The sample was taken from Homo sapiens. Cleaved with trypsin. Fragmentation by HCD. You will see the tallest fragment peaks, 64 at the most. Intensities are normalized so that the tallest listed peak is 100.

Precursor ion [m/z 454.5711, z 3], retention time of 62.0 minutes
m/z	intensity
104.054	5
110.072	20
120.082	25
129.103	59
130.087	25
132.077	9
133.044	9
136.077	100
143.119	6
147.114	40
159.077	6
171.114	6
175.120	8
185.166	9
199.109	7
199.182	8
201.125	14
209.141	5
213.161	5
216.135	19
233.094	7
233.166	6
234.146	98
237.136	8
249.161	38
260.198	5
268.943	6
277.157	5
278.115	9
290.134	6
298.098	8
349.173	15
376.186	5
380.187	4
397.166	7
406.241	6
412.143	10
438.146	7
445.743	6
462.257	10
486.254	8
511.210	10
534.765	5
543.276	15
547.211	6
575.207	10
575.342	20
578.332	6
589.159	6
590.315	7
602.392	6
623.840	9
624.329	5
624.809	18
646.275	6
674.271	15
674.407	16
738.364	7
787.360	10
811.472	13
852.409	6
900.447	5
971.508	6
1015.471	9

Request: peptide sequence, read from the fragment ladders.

For the precursor at m/z 454.5711 in charge state 3+, the neutral mass is 1360.691 Da.

From the C-terminus, the y series, with water plus one proton (19.018) as its origin:
y1 147.114: +128.096 = K
y2 234.146: +87.032 = S
y3 349.173: +115.027 = possibly D
y4 462.257: +113.084 = L/I
y5 575.342: +113.085 = L/I
y6 674.407: +99.065 = V
y7 811.472: +137.065 = H
y8 971.508: +160.036 = C(+57.02)
Subtracting the last y ion from MH+: 390.19 = a gap, left open

b-ion ladder, read starting at the N-terminus, from a single proton (1.007):
b2 277.157: +276.150 = tentatively L/I + Y, order unknown
b(n) 787.360: +510.203 = a gap, left open
b(n) 900.447: +113.087 = L/I

Across the two ladders, b 277.157 to the complement of y 971.508: 114.04 = N

Partial sequence: [gap 276.150]NC(cam)HVLL[gap 115.027]SK. Any L could be I.

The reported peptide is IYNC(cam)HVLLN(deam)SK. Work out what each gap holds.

IY accounts for the 276.150 gap (calc. 276.147).
N(deam) accounts for the 115.027 gap (calc. 115.027).
Total: 1360.681 Da calculated, 1360.691 Da from the precursor.

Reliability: 0.99
Peak identities:
y1: 147.11
y2: 234.15
y3: 349.17
y4: 462.26
y5: 575.34
y6: 674.41
y7: 811.47
y7++: 406.24
y8: 971.51
y8++: 486.25
y9++: 543.28
y10++: 624.81
b2: 277.16
b6: 787.36
b7: 900.45
y1-H2O: 129.10
y1-NH3: 130.09
y2-H2O: 216.14
y9-NH3++: 534.77
a2: 249.16
int. VL-CO: 185.17
int. HV-CO: 209.14
int. VL: 213.16
int. HV: 237.14
int. YN: 278.12
int. C(cam)H: 298.10
int. C(cam)HV: 397.17
int. NC(cam)H: 412.14
int. YNC(cam): 438.15
int. NC(cam)HV: 511.21
int. YNC(cam)H: 575.21
imm H: 110.07
imm C(cam): 133.04
imm Y: 136.08